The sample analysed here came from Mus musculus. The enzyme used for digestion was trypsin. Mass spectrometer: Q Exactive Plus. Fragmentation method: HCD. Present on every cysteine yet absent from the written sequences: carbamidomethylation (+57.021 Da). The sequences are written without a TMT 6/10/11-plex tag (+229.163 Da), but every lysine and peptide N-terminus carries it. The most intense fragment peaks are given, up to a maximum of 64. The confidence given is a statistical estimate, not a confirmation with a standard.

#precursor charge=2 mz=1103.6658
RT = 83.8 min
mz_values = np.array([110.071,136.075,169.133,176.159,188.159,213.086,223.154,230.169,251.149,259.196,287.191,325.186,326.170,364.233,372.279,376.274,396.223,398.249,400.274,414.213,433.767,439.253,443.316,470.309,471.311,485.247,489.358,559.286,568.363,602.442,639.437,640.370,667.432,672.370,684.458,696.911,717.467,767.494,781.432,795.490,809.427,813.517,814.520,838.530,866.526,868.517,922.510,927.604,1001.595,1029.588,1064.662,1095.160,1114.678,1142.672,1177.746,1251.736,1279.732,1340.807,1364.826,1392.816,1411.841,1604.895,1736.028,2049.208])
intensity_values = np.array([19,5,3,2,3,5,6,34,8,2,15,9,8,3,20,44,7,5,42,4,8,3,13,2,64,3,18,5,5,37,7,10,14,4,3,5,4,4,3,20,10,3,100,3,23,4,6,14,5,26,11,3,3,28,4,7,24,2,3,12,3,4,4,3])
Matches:
  GLAPVQAYLHIPDIIK (0.99)
Modifications: only the fixed ones
Formula: C99[13C]8H174N22[15N]2O25
Calculated monoisotopic mass: 2205.3291 Da
Matched intensity: 93%
Bonds covered: 15 of 15
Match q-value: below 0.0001
Observed mass: 2205.317 Da
Residues the ladder does not order: none
Peak assignments: 110.071: imm H | 136.075: imm Y | 213.086: internal PD | 223.154: internal LH-CO | 230.169: intact tag | 251.149: internal LH | 259.196: a1 | 287.191: b1 | 325.186: internal PVQ | 326.170: internal IPD | 364.233: internal LHI | 372.279: a2 | 376.274: y1 | 396.223: internal APVQ | 400.274: b2 | 414.213: internal YLH | 439.253: internal IPDI | 443.316: a3 | 471.311: b3 | 485.247: internal AYLH | 489.358: y2 | 559.286: internal PVQAY | 568.363: b4 | 602.442: y3 | 639.437: a5 | 640.370: b10^2+ | 667.432: b5 | 672.370: internal PVQAYL | 696.911: b11^2+ | 717.467: y4 | 767.494: a6 | 795.490: b6 | 814.520: y5 | 838.530: a7 | 866.526: b7 | 868.517: y13^2+ | 927.604: y6 | 1001.595: a8 | 1029.588: b8 | 1064.662: y7 | 1095.160: parent-NH3^2+ | 1114.678: a9 | 1142.672: b9 | 1177.746: y8 | 1251.736: a10 | 1279.732: b10 | 1340.807: y9 | 1364.826: a11 | 1392.816: b11 | 1411.841: y10 | 1604.895: b13 | 1736.028: y13